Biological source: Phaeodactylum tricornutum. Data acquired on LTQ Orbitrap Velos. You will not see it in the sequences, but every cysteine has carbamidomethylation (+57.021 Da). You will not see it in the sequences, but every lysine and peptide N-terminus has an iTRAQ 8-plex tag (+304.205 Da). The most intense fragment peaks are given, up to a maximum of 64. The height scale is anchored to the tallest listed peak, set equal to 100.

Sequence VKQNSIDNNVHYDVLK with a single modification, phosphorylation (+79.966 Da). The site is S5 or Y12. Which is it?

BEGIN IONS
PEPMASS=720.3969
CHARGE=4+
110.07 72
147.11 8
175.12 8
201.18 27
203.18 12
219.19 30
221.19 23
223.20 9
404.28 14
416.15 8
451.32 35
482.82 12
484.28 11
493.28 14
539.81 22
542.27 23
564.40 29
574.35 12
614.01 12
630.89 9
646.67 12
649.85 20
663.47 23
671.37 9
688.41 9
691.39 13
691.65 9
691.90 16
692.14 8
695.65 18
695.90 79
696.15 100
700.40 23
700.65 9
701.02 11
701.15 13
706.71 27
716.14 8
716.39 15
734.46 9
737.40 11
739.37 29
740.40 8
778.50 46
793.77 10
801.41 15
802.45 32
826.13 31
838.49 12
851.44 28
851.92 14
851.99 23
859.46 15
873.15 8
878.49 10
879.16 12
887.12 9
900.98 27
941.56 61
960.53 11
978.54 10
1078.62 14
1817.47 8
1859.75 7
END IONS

The modification is assigned to S5: VKQNS[+79.9663]IDNNVHYDVLK. S5 accounts for y6++ at 539.81, b9++ at 851.44 and y5 at 941.56, which Y12 cannot do.

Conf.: 0.99
Ion assignments:
451.32	y1
564.40	y2
663.47	y3
778.50	y4
941.56	y5
1078.62	y6
539.81	y6++
404.28	b1
482.82	b3++
737.40	b7++
851.44	b9++
900.98	b10++
646.67	b11+++
701.02	b12+++
739.37	b13+++
574.35	b5-H3PO4++
630.89	b6-H3PO4++
671.37	b6-NH3++
688.41	b7-H3PO4++
802.45	b9-H3PO4++
851.99	b10-H3PO4++
695.90	prec-H3PO4++++
716.14	prec-NH3++++
416.15	internal HYD
110.07	imm(H)
696.15	prec-H3PO4++++ M+1
716.39	prec-NH3++++ M+1